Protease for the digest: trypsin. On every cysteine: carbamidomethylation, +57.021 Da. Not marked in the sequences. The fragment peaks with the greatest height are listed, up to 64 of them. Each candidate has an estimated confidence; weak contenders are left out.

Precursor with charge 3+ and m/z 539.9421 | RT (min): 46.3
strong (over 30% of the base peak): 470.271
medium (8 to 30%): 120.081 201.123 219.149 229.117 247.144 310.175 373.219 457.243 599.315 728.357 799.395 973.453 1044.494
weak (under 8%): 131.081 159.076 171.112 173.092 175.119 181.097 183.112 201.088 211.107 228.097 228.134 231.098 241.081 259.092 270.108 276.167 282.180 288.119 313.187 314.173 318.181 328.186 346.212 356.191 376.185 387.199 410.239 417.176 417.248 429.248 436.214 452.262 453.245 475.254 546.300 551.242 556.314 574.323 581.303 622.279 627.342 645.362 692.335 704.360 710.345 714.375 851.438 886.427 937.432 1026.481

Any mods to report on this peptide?
No, none.

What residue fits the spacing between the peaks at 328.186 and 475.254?
The gap comes to 147.068. The residue that fits is phenylalanine (F), residue mass 147.068.

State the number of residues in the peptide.
Residue count: 15.

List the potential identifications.
EVVFVASSAEEPPTR
Confidence in the match: 99%

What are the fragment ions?
175.119 y_1, 276.167 y_2, 373.219 y_3, 470.271 y_4, 599.315 y_5, 728.357 y_6, 799.395 y_7, 886.427 y_8, 973.453 y_9, 1044.494 y_10, 229.117 b_2, 328.186 b_3, 475.254 b_4, 574.323 b_5, 645.362 b_6, 356.191 y_3-NH3, 452.262 y_4-H2O, 453.245 y_4-NH3, 581.303 y_5-H2O, 710.345 y_6-H2O, 1026.481 y_10-H2O, 211.107 b_2-H2O, 310.175 b_3-H2O, 457.243 b_4-H2O, 556.314 b_5-H2O, 714.375 b_7-H2O, 201.123 a_2, 131.081 int. AS-CO, 159.076 int. AS, 171.112 int. VA, 173.092 int. AE-CO, 201.088 int. AE, 219.149 int. VF-CO, 231.098 int. EE-CO, 241.081 int. EE-H2O, 247.144 int. VF, 259.092 int. EE, 270.108 int. SAE-H2O, 288.119 int. SAE, 318.181 int. FVA, 346.212 int. VVF, 417.248 int. VFVA, 120.081 immonium F

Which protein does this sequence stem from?
Hsp70 protein (SMACR_08182, A0A8S8ZNT1), residues 678 to 692.

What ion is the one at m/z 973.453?
The annotation at m/z 973.453 is y_9, which stands for the last 9 residues (SSAEEPPTR), charge 1+.